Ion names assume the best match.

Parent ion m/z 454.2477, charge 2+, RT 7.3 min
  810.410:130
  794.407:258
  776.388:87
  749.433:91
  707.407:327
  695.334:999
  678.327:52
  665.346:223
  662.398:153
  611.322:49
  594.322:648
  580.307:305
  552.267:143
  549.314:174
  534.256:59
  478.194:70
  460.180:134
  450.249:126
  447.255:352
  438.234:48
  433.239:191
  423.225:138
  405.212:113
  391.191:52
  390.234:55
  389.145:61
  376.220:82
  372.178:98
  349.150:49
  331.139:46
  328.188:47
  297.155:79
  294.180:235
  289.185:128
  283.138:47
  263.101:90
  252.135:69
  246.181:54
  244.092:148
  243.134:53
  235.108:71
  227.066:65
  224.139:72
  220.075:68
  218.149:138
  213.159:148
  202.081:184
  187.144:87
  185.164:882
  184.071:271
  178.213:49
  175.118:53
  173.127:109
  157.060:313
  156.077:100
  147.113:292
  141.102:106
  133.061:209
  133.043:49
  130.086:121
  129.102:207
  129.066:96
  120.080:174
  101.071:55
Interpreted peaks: 120.080 is Imm-F, 129.102 is y1-H2O, 130.086 is y1-NH3, 147.113 is y1, 185.164 is a2, 213.159 is b2, 218.149 is y2, 289.185 is y3, 328.188 is b3, 376.220 is y4, 433.239 is y5, 580.307 is y6, 695.334 is y7, 776.388 is y8-H2O, 794.407 is y8
Rank 1: LVDFGSAAK (0.99)
Elemental formula: C41H66N10O13; Theoretical neutral mass: 906.4811 Da; Intensity explained: 40%; Order not fixed by the main ion series: none

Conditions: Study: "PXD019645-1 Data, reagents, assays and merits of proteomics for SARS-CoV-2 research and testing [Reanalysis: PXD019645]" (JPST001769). Protein digestion was performed with trypsin. Data acquired on Orbitrap Fusion Lumos.